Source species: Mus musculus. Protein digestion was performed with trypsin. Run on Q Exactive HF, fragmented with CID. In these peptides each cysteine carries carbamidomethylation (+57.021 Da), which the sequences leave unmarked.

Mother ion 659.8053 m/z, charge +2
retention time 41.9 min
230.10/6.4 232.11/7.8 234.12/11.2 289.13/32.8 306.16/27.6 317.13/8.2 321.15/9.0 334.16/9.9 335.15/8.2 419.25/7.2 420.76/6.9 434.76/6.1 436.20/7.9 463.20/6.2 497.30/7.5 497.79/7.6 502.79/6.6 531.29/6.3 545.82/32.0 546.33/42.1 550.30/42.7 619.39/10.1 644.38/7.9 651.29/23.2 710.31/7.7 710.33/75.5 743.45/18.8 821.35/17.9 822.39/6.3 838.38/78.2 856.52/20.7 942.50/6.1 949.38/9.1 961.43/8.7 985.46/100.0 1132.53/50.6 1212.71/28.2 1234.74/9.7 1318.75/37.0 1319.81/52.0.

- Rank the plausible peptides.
  WFFQCFLDR
Posterior probability: 99%

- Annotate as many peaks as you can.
  a2 at 306.16 | b2 at 334.16 | b3-18 at 463.20 | y4 at 550.30 | prec-17(2+) at 651.29 | y5 at 710.33 | y6-17 at 821.35 | y6 at 838.38 | y7 at 985.46 | y8 at 1132.53

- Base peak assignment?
  The ion y7 gives the peak at m/z 985.46; it corresponds to the last 7 residues (FQCFLDR), charge 1+.

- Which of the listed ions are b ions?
  b2.

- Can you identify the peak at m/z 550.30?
  m/z 550.30 corresponds to y4, i.e. the last 4 residues (FLDR), charge 1+.